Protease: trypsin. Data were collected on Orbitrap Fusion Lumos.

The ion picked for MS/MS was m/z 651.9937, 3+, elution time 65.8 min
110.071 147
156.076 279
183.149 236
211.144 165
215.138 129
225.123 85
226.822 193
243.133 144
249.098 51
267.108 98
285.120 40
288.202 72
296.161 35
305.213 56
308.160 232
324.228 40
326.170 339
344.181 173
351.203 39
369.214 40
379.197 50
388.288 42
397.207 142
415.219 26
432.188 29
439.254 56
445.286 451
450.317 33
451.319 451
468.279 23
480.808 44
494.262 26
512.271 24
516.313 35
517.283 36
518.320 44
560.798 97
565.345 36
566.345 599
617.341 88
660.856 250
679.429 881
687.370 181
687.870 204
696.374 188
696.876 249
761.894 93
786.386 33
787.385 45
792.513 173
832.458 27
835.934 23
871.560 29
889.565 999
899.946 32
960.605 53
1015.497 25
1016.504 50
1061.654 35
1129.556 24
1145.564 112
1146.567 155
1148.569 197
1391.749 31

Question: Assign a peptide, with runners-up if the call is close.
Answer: {"(tmtpro)-RISNEESISAMFEH": "firm"}

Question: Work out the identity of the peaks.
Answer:
imm. H 110.071
y1 156.076
y2-H2O 267.108
y2 285.120
intact tag 305.213
y3 432.188
b6^2+ 517.283
b7^2+ 560.798
b8^2+ 617.341
b9^2+ 660.856
b10-H2O^2+ 687.370
b10-NH3^2+ 687.870
b10^2+ 696.374
b10^2+ M+1 696.876
b11^2+ 761.894
b13^2+ 899.946
b10 1391.749

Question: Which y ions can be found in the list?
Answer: y1, y2 and y3.